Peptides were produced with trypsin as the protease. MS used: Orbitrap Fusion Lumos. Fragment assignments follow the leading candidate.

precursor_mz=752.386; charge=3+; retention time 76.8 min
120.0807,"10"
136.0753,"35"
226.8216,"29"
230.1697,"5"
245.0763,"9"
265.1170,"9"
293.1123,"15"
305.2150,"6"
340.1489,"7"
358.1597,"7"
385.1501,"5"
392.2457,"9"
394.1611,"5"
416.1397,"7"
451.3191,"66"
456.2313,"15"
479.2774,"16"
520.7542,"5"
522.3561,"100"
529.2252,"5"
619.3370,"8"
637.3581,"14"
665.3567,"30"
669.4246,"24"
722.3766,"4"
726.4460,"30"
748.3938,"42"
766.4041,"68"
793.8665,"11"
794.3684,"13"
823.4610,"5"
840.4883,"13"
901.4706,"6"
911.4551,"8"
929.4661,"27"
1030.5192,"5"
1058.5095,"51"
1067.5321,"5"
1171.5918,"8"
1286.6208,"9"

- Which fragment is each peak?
  y1	451.3191
y2	522.3561
y3	669.4246
y4	726.4460
y5	840.4883
b1	392.2457
b2	479.2774
b3	665.3567
b4	766.4041
b5	929.4661
b6	1058.5095
b7	1171.5918
b8	1286.6208
y5-NH3	823.4610
y7-NH3	1067.5321
b4-H2O	748.3938
b5-H2O	911.4551
a3	637.3581
a5	901.4706
a6	1030.5192
int(DE)	245.0763
int(TY)	265.1170
int(YE)	293.1123
int(ELD-H2O)	340.1489
int(ELD)	358.1597
int(TYE)	394.1611
int(DENG)	416.1397
imm F	120.0807
imm Y	136.0753
intact tag	305.2150

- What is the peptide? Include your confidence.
  [TMTpro]-SSWTYELDENGFAK[TMTpro] - near certain, 99%

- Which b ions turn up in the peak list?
  b1, b2, b3, b4, b5, b6, b7 and b8.

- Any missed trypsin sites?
  None.

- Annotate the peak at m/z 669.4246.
  The ion y3 gives the peak at m/z 669.4246; it corresponds to the last 3 residues (FAK), charge 1+.

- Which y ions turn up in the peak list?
  y1, y2, y3, y4 and y5.